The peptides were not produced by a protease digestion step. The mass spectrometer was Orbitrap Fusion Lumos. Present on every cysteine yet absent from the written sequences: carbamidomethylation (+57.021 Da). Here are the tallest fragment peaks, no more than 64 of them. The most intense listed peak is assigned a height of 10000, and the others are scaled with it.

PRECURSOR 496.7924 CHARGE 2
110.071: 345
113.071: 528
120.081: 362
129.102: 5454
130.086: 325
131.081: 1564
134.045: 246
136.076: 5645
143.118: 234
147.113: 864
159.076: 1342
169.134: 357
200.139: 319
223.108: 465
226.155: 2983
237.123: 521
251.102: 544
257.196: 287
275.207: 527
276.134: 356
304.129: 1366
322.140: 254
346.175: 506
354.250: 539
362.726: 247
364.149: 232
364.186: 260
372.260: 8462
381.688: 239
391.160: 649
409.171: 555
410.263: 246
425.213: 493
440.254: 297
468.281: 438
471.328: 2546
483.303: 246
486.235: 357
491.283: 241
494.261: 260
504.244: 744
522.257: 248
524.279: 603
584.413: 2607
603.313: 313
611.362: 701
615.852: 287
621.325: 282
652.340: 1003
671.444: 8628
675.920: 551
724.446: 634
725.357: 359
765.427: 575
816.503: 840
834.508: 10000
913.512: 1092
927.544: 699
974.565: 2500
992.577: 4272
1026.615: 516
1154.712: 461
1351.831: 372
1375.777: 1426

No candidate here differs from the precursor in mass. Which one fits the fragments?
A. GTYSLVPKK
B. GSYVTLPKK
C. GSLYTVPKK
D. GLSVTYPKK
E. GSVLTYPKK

A

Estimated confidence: near certain
Fragment ions: y1 147.113, y2 275.207, y3 372.260, y4 471.328, y5 584.413, y6 671.444, y7 834.508, y8++ 468.281, b2 159.076, b3 322.140, b4 409.171, b5 522.257, b6 621.325, y1-H2O 129.102, y1-NH3 130.086, y2-H2O 257.196, y3-H2O 354.250, y7-H2O 816.503, b3-H2O 304.129, b4-H2O 391.160, b5-H2O 504.244, b6-H2O 603.313, a2 131.081, a5 494.261, p 992.577, YS-CO internal 223.108, PK internal 226.155, YS internal 251.102, YSL-H2O internal 346.175, YSL internal 364.186, Imm-Y 136.076